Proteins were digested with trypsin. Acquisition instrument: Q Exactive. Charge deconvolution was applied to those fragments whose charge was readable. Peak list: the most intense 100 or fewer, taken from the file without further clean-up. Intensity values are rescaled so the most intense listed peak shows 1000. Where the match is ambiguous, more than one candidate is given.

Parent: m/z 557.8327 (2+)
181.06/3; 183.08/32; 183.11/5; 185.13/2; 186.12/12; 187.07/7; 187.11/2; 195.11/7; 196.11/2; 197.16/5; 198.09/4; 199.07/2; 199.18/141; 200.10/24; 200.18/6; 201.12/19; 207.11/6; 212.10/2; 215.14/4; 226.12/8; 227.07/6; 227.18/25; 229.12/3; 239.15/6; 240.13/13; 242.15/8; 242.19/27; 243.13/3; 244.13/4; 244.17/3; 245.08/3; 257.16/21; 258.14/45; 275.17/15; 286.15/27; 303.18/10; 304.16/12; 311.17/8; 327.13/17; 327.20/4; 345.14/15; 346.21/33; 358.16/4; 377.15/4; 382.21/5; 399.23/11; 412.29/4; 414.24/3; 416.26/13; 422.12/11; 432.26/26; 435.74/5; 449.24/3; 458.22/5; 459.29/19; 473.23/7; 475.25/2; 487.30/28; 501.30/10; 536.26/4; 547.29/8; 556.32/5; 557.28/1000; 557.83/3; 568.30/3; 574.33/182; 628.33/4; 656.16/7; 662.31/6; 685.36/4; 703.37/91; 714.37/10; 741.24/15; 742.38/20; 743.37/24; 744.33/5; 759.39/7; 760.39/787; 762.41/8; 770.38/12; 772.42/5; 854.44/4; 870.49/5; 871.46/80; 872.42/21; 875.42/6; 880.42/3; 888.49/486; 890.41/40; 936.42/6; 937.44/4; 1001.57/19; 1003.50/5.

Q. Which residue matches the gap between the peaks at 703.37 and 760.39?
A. The gap is 57.02, which matches glycine (G), residue mass 57.02.

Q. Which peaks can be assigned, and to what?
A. AL internal at 185.13, KG internal at 186.12, GE internal at 187.07, a2 at 199.18, a2+i at 200.18, b2 at 227.18, LQ internal at 242.15, LK internal at 242.19, y2-17 at 286.15, y2 at 303.18, GESA internal at 345.14, y3-17 at 399.23, b4 at 412.29, y3 at 416.26, y4 at 487.30, y9(2+) at 501.30, precursor(2+) at 557.83, y5 at 574.33, y6-18 at 685.36, y6 at 703.37, y7-18 at 742.38, y7-17 at 743.37, y7 at 760.39, y8-18 at 870.49, y8-17 at 871.46, y8 at 888.49, y9 at 1001.57

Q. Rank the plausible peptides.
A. LLKGESALQR (secure)

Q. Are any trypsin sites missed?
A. The sequence shows 1: after K3.

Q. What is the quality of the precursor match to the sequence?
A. A theoretical m/z of 557.8326 puts the error at +0.2 ppm.